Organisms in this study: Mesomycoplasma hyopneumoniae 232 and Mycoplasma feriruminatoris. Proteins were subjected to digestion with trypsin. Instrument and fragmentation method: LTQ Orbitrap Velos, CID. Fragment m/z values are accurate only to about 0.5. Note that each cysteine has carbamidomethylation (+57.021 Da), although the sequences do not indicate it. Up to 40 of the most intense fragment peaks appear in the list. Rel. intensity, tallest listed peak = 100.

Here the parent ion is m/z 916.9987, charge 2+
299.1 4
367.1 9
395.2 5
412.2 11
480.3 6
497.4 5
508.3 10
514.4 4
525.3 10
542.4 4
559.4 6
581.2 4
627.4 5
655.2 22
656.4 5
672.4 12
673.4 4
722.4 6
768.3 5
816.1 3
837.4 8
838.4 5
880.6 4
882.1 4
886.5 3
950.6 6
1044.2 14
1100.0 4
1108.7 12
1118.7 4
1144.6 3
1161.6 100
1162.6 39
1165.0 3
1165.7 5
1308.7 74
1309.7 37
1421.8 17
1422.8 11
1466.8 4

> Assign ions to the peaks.
- y3 +GYK, 367.1
- y4 +I, 480.3
- y7 +AGN, 722.4
- y8 +D, 837.4
- y9 +L, 950.6
- y11 +PN, 1161.6
- y11 2+, 581.2
- y12 +F, 1308.7
- y13 +I, 1421.8
- b3 +ANI, 299.1
- b4 +L, 412.2
- b5 +I, 525.3
- b6 +F, 672.4
- b14, 1466.8
- y11-NH3, 1144.6
- b4-NH3, 395.2
- b5-NH3, 508.3
- b11-NH3, 1165.7
- a5, 497.4
- y12 2+ or b6-NH3, 655.2
- b6 13C, 673.4
- y8 13C, 838.4
- y11 13C, 1162.6
- y12 13C, 1309.7
- y13 13C, 1422.8

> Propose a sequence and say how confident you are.
ANILIFPNLDAGNIGYK (confidence 0.99)

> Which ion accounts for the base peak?
You are looking at y11 at m/z 1161.6, which corresponds to the last 11 residues (PNLDAGNIGYK), charge 1+.